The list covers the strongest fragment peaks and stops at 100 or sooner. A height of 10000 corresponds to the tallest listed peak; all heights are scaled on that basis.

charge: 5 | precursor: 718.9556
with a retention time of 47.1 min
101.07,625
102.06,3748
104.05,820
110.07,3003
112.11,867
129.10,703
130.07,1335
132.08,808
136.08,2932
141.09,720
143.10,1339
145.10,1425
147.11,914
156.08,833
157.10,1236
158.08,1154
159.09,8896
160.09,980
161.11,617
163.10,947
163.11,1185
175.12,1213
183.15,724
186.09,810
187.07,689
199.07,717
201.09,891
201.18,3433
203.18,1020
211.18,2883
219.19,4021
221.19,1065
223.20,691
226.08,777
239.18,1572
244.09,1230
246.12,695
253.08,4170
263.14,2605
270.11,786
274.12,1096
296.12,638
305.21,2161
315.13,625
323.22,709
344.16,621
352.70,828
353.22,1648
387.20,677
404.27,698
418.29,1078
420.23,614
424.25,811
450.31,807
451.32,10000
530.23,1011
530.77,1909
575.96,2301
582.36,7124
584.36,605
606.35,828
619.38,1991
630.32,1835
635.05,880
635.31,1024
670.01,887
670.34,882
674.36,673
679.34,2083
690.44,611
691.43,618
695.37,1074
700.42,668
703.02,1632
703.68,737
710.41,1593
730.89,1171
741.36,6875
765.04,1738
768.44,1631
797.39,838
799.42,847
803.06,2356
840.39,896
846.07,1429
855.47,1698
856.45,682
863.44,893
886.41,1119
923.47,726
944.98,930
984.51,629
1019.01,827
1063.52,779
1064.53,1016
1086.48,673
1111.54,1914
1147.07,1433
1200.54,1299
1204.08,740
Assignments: y1 +K(itraq8) = 451.32 | y2 +M = 582.36 | y3 +W = 768.44 | y4 +S = 855.47 | y5 +E = 984.51 | b3^2+ +(itraq8)-RQD = 352.70 | b9^2+ = 695.37 | b10^2+ +A = 730.89 | b11^2+ +H = 799.42 | b12^2+ +Q = 863.44 | b12^3+ = 575.96 | b13^2+ +Y = 944.98 | b13^3+ = 630.32 | b14^3+ +F = 679.34 | b15^3+ +A = 703.02 | b16^2+ +D = 1111.54 | b16^3+ = 741.36 | b17^2+ +A = 1147.07 | b17^3+ = 765.04 | b18^2+ +N = 1204.08 | b18^3+ = 803.06 | b19^3+ +E = 846.07 | int AN = 186.09 | int AD = 187.07 | int EA = 201.09 | int QD = 244.09 | int SW-CO = 246.12 | int SW = 274.12 | int ANE = 315.13 | Imm-Q = 101.07 | Imm-E = 102.06 | Imm-M = 104.05 | Imm-H = 110.07 | Imm-Y = 136.08 | Imm-W = 159.09
Sequences that fit:
* (itraq8)-RQDLEDSLQAHQYFADANEAESWMK(itraq8) (confidence 99%)
Error: +1.6 ppm
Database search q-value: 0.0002
Protein: Spectrin alpha chain (C7M84_018870, A0A3R7LUE4)
Location: 887-911
Taxon: Penaeus vannamei

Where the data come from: The sample was obtained from Penaeus vannamei. Conditions of this sample: material: hepatopancreas; treatment: white spot syndrome virus infection; time: 12 h post infection. Enzyme: trypsin. MS instrument: Q Exactive HF.